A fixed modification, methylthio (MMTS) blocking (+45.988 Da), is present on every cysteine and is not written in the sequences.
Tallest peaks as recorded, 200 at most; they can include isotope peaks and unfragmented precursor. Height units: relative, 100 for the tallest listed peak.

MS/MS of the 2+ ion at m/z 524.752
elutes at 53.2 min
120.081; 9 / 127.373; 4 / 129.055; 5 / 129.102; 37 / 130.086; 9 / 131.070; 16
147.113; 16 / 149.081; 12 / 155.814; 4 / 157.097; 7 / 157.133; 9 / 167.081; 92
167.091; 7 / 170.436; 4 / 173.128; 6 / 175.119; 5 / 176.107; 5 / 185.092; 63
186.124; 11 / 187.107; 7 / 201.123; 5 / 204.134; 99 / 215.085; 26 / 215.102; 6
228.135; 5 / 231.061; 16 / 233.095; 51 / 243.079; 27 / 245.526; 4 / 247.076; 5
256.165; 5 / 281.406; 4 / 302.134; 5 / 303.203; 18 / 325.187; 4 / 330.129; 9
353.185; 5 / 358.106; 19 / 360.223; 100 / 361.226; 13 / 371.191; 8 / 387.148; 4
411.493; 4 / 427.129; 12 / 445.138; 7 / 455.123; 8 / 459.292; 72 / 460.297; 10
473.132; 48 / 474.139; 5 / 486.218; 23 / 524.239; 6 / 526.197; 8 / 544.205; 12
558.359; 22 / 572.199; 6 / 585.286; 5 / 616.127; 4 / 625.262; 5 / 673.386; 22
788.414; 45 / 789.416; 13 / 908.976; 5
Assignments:
  147.113 y_1 +K
  204.134 y_2 +G
  303.203 y_3 +V
  360.223 y_4 +G
  459.292 y_5 +V
  558.359 y_6 +V
  673.386 y_7 +D
  788.414 y_8 +D
  129.102 y_1-H2O
  130.086 y_1-NH3
  186.124 y_2-H2O
  187.107 y_2-NH3
  243.079 b_2-H2O
  358.106 b_3-H2O
  473.132 b_4-H2O
  572.199 b_5-H2O
  233.095 a_2
  157.097 int(VG)
  215.102 int(DV)
  231.061 int(DD)
  247.076 int(MD)
  256.165 int(VVG)
  330.129 int(DDV)
  371.191 int(DVVG)
  361.226 y_4 M+1
  460.297 y_5 M+1
  474.139 b_4-H2O M+1
  789.416 y_8 M+1
Match: EMDDVVGVGK (confident)
Elemental formula: C43H73N11O17S | Explained intensity: 64% | Backbone bonds with an ion: 8 of 9 | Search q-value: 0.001 | From protein: Cytochrome P450 (AXG93_4689s1550, A0A176WKJ1) | Taxon: Marchantia polymorpha | Stretches of unproven order: E1-M2

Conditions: Taxon: Marchantia polymorpha. The digest was prepared with trypsin. These are HCD spectra acquired on Orbitrap Exploris 480.